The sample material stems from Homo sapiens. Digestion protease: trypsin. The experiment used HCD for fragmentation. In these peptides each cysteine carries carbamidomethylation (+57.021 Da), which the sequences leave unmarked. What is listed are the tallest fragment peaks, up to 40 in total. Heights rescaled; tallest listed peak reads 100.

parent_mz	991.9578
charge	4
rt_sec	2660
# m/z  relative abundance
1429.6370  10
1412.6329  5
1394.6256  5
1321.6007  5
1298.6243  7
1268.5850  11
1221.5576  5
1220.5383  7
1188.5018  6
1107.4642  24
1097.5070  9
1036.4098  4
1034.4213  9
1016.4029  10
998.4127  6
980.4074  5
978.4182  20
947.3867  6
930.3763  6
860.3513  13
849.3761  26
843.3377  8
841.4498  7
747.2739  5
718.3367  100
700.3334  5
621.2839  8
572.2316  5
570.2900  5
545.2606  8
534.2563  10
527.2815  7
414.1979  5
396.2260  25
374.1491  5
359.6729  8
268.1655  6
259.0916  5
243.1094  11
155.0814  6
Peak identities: 155.0814 -> int PG, 243.1094 -> b2+, 259.0916 -> int EE, 268.1655 -> int PGL, 359.6729 -> y7++, 374.1491 -> b3+, 396.2260 -> int PGLQ, 414.1979 -> int QPST, 527.2815 -> int PSTQL, 534.2563 -> y5+, 572.2316 -> int PSGSQD, 621.2839 -> y6+, 700.3334 -> y7-H2O+, 718.3367 -> y7+, 747.2739 -> b7+, 843.3377 -> b8-NH3+, 849.3761 -> y8+, 860.3513 -> b8+, 947.3867 -> b9+, 978.4182 -> y9+, 1016.4029 -> b10-H2O+, 1034.4213 -> b10+, 1107.4642 -> y10+, 1188.5018 -> b12+, 1220.5383 -> y11+, 1268.5850 -> y24++, 1321.6007 -> y12+, 1429.6370 -> b14+
Best match: NQMGDSNISSPGLQPSTQLSNLGSTETLEEMPSGSQDK
Chance of being right: 0.90
Calculated monoisotopic mass: 3963.7950 Da
Precursor mass error: +1.8 ppm
Backbone bonds with an ion: 16 of 37
Protein: mRNA-decapping enzyme 1A (DCP1A, Q9NPI6)
Protein positions: 171-208
Neutral mass: 3963.802 Da
Order not shown by the fragments: N1-Q2, G4-N7, P11-G12, L13-Q14, P15-E26, G34-K38